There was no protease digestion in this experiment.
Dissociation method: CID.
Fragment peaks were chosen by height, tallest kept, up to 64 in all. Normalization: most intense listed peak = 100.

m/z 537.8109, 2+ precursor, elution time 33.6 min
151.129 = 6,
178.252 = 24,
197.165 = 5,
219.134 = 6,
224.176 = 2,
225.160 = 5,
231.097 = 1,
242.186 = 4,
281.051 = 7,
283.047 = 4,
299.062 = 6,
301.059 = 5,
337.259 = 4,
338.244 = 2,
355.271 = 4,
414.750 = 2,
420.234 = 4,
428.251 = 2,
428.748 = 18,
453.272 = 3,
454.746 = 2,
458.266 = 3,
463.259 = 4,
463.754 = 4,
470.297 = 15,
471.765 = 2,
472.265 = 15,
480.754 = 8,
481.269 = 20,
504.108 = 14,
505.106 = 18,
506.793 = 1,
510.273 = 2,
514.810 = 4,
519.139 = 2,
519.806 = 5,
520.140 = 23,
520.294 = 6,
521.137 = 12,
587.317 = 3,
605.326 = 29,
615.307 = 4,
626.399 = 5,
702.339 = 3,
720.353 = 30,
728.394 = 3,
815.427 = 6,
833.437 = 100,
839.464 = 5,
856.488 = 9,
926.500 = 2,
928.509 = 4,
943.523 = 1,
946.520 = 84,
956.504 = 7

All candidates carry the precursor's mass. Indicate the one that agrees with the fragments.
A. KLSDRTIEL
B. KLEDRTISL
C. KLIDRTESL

C - KLIDRTESL.

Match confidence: near certain, 99%
Peak identities:
- y7, 833.437
- y8, 946.520
- y6, 720.353
- y5, 605.326
- b7++, 428.748
- b4, 470.297
- b8++, 472.265
- b7, 856.488
- y7-H2O, 815.427
- y2, 219.134
- b7-NH3, 839.464
- b2-NH3, 225.160
- b5, 626.399
- b3-H2O, 337.259
- b8-NH3++, 463.754
- b7-NH3++, 420.234
- b8-H2O++, 463.259
- b2, 242.186
- y8-H2O, 928.509
- b3, 355.271
- y6-H2O, 702.339
- b4-NH3, 453.272
- y5-H2O, 587.317
- b8-NH3, 926.500
- b3-NH3, 338.244
- b2-H2O, 224.176
- int TE, 231.097
- b8, 943.523